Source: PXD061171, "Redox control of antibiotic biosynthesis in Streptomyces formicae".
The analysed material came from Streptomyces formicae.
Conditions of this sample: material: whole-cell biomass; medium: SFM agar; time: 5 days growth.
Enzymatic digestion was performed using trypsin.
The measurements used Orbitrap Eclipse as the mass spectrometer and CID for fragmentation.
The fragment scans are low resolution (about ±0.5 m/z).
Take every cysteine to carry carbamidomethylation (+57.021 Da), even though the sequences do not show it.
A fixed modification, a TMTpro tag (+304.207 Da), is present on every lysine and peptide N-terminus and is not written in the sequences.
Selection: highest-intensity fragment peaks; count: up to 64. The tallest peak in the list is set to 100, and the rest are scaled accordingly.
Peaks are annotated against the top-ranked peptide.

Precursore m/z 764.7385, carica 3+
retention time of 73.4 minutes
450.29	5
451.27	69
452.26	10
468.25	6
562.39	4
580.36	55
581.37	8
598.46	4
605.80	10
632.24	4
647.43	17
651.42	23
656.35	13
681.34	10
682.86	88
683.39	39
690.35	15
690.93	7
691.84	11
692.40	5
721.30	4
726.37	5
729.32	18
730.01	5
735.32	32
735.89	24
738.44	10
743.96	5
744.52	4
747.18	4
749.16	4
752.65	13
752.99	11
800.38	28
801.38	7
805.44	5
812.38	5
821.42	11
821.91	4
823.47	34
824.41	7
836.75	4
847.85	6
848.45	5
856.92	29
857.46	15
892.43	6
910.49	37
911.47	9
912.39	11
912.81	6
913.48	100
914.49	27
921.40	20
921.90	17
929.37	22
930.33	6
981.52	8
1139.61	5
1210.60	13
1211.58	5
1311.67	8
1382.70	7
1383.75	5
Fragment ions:
m/z 451.27: y1 +K
m/z 580.36: y2 +E
m/z 651.42: y3 +A
m/z 823.47: y5 +GD
m/z 910.49: y6 +S
m/z 981.52: y7 +A
m/z 690.35: y11++
m/z 468.25: b1 +Y
m/z 729.32: b4 +FGG
m/z 800.38: b5 +A
m/z 913.48: b6 +L
m/z 1139.61: b8 +PE
m/z 1210.60: b9 +A
m/z 605.80: b9++
m/z 1311.67: b10 +T
m/z 656.35: b10++
m/z 1382.70: b11 +A
m/z 691.84: b11++
m/z 735.32: b12++ +S
m/z 821.42: b14++ +GD
m/z 856.92: b15++ +A
m/z 921.40: b16++ +E
m/z 562.39: y2-H2O
m/z 805.44: y5-H2O
m/z 892.43: y6-H2O
m/z 681.34: y11-H2O++
m/z 647.43: b10-H2O++
m/z 682.86: b11-H2O++
m/z 726.37: b12-H2O++
m/z 812.38: b14-H2O++
m/z 847.85: b15-H2O++
m/z 452.26: y1 M+1
m/z 581.37: y2 M+1
m/z 801.38: b5 M+1
m/z 824.41: y5 M+1
m/z 911.47: y6 M+1
m/z 914.49: b6 M+1
m/z 1211.58: b9 M+1
m/z 1383.75: b11 M+1
Candidate: YFGGALPEATASGDAEK
Probability correct: 0.99
Mods: only the fixed ones
Theoretical neutral mass: 2291.1931 Da
Intensity explained: 77%
Source protein: Methionine--tRNA ligase (metG, A0A291QCJ5)
Species: Streptomyces formicae
Order not shown by the fragments: F2-G4, P7-E8, G13-D14